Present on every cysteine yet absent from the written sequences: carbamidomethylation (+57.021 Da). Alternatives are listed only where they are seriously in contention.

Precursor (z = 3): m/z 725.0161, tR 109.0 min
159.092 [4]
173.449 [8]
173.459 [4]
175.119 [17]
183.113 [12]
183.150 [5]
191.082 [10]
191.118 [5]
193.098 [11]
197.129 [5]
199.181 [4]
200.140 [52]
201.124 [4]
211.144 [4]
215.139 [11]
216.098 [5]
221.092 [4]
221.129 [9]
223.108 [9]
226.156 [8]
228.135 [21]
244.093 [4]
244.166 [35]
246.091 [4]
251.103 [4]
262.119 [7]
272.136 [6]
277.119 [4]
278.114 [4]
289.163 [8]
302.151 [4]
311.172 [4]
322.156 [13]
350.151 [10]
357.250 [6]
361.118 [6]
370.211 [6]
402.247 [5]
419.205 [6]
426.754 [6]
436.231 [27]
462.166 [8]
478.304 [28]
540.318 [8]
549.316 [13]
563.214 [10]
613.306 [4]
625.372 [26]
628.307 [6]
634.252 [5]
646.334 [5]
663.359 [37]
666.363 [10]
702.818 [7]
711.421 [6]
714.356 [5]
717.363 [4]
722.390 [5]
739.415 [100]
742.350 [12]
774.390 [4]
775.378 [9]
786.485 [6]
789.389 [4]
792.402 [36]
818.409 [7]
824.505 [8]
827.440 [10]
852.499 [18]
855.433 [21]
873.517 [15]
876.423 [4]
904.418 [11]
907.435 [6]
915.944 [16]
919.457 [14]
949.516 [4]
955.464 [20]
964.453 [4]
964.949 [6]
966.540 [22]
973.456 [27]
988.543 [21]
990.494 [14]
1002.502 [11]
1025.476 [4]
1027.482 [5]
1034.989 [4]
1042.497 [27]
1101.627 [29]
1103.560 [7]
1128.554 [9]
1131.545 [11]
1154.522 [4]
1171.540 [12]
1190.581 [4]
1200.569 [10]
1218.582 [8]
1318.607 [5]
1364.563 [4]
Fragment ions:
y1 +R 175.119
y2 +N 289.163
y3 +F 436.231
y4 +I 549.316
y5 +N 663.359
y6 +E 792.402
y7 +Y 955.464
y8 +S 1042.497
y9 +E 1171.540
y10 +F 1318.607
y14 2+ 915.944
y15 2+ +D 973.456
b2 +NI 228.135
b5 +DNR 613.306
b6 +E 742.350
b7 +L 855.433
b8 +F 1002.502
b9 +E 1131.545
b10 +S 1218.582
y2-NH3 272.136
y3-NH3 419.205
y5-NH3 646.334
y6-H2O 774.390
y6-NH3 775.378
y8-NH3 1025.476
y9-NH3 1154.522
y14-NH3 2+ 907.435
y15-H2O 2+ 964.453
y15-NH3 2+ 964.949
b10-H2O 1200.569
a2 200.140
a6 714.356
a7 827.440
a10 1190.581
Assignment: NIDNRELFESYENIFNR - 99%
Modifications: none
Molecular formula: C95H141N27O32
Monoisotopic mass: 2172.0236 Da
Mass error: +1.3 ppm
Bond coverage: 14 of 16
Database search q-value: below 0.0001
Residues whose order the peaks leave open: N1-I2, N4-R5
Further peaks fit a co-eluting peptide: YWLDSGTLLGAVR (2+, m/z 725.89): b2 350.151, y4 402.247, y8 786.485, y9 873.517, y10 988.543, y11 1101.627

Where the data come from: The sample comes from Fusobacterium nucleatum subsp. nucleatum ATCC 23726. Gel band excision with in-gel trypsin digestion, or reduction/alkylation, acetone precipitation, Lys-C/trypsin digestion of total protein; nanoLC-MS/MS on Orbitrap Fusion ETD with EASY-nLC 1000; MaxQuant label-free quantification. Recorded for this sample: strain: ATCC 23726; material: cells; genome: NZ_CP028109.1. Enzymatic digestion was performed using trypsin. The spectra come from Orbitrap Fusion, and fragmentation was by HCD.